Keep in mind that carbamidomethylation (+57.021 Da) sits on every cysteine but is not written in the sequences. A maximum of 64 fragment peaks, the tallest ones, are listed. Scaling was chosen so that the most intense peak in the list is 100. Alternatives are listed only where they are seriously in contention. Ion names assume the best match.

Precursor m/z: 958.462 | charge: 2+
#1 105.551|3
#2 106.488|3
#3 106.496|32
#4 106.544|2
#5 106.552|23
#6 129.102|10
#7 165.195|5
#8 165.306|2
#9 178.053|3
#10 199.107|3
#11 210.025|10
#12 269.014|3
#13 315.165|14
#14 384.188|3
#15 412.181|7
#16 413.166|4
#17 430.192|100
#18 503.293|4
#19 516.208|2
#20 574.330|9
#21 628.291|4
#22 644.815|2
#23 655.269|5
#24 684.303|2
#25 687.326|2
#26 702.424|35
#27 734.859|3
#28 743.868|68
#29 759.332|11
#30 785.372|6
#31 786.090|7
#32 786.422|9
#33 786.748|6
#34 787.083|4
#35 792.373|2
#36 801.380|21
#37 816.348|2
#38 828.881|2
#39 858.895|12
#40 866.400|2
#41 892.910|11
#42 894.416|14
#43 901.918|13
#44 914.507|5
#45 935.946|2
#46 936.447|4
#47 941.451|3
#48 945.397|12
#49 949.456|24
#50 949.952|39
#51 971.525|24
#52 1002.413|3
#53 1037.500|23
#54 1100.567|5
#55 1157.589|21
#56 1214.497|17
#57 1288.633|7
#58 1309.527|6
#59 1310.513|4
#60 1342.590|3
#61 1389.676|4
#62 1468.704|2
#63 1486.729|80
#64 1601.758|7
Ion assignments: 430.192 (b_4), 1486.729 (y_14), 743.868 (y_14++), 949.952 (p-NH3++), 702.424 (y_6), 971.525 (y_9), 949.456 (p-H2O++), 1157.589 (y_11), 801.380 (y_15++), 1214.497 (b_12), 894.416 (y_17++), 315.165 (b_3), 945.397 (b_9), 858.895 (y_16++), 892.910 (b_17++), 759.332 (b_7), 574.330 (y_5), 1288.633 (y_12), 1601.758 (y_15), 412.181 (b_4-H2O), 785.372 (b_15++), 914.507 (y_8), 1100.567 (y_10), 503.293 (y_4), 413.166 (b_4-NH3), 1389.676 (y_13), 628.291 (b_6), 199.107 (internal-PT), 1342.590 (b_13), 1002.413 (b_10), 734.859 (y_14-H2O++), 828.881 (b_16++), 644.815 (y_12++), 816.348 (b_8), 516.208 (internal-PTMGE), 792.373 (y_15-H2O++)
Likeliest peptide: KADDPTMGEGPDKARSQL (secure, 99%)
Mods: none | Formula: C78H130N24O30S | Matched intensity: 75% | Cleavages seen: 16 of 17 | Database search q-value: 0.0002 | From protein: Syntaxin-binding protein 1 (STXBP1, P61764) | Taxon: Homo sapiens | Order taken from the database: P11-D12

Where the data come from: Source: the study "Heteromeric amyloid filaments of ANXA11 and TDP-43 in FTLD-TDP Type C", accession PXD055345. Sample species: Homo sapiens. Sample conditions: material: prefrontal cortex, sarkosyl-insoluble filament extract; clinical group: FTLD-TDP type C; extract: sarkosyl-insoluble, chymotrypsin digest; fraction: 1. Proteins were proteolysed with chymotrypsin. Instrument = Q Exactive Plus; fragmentation = HCD.